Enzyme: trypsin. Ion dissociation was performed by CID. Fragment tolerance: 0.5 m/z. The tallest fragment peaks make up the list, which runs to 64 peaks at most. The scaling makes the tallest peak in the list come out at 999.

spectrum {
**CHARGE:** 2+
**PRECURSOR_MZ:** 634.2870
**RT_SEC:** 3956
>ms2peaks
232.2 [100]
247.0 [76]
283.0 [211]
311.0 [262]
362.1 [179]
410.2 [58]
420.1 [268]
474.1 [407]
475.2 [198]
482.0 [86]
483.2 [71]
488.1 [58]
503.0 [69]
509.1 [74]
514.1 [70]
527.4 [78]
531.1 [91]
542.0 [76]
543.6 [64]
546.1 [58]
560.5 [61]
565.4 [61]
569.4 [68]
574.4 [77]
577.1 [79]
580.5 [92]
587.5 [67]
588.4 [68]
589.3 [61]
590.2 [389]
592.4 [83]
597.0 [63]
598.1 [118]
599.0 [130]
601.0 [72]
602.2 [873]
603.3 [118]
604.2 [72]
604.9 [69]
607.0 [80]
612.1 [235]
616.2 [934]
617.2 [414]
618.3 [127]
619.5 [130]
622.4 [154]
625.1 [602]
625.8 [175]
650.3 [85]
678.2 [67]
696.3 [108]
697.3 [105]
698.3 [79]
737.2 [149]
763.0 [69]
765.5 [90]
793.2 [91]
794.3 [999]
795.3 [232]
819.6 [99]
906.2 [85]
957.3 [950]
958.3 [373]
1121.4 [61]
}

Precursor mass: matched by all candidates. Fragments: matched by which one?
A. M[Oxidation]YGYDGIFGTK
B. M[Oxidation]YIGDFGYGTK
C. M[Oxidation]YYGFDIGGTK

Best fit: C

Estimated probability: 0.99
Peak assignments: 362.1 -> y4; 475.2 -> y5; 590.2 -> y6; 737.2 -> y7; 794.3 -> y8; 957.3 -> y9; 311.0 -> b2; 474.1 -> b3; 531.1 -> b4; 678.2 -> b5; 793.2 -> b6; 906.2 -> b7; 1121.4 -> b10; 514.1 -> b4-NH3; 283.0 -> a2; 503.0 -> a4; 625.1 -> p-H2O++; 795.3 -> y8 M+1; 958.3 -> y9 M+1